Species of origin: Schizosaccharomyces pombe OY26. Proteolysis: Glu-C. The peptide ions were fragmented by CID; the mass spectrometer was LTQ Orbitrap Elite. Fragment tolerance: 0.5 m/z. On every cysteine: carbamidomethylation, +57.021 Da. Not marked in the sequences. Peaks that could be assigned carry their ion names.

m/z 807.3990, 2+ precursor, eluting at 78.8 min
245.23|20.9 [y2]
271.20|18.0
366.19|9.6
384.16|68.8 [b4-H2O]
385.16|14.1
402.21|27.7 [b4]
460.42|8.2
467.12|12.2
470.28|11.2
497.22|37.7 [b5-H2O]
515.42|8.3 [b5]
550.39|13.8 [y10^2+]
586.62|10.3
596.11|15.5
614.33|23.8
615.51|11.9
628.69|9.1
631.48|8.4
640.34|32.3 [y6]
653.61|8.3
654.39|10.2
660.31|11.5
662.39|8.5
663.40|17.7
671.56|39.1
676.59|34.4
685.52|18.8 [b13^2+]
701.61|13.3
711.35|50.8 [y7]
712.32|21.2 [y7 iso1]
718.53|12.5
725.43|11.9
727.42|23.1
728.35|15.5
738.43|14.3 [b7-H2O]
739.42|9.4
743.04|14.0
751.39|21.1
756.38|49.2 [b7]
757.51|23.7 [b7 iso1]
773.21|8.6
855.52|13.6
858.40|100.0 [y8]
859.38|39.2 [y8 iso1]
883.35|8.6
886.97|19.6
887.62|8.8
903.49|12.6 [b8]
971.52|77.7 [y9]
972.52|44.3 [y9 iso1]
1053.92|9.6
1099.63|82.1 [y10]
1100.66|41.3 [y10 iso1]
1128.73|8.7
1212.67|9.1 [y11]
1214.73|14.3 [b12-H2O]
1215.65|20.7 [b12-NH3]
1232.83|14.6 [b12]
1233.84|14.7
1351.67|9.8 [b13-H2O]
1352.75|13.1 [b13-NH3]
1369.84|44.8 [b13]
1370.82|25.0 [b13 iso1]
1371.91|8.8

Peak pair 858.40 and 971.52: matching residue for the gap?
The gap equals 113.12 and corresponds to leucine or isoleucine (L/I), which has a residue mass of 113.08.

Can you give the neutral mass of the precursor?
A neutral mass of 1612.783 Da follows from (m/z − 1.00728) × 2.

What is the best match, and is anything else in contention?
[Acetyl]-ASNSIKIFAGNSHPE
ID confidence: almost certain, 99%
Close rivals: none in contention

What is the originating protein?
Ribose-phosphate pyrophosphokinase 2 (SPCC1620.06c, O94413), residues 2 to 16.

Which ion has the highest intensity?
Assignment for m/z 858.40: y8, i.e. the last 8 residues (FAGNSHPE), charge 1+.

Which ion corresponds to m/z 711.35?
The peak at m/z 711.35 comes from y7, that is, the last 7 residues (AGNSHPE), charge 1+.

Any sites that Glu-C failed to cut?
None were missed.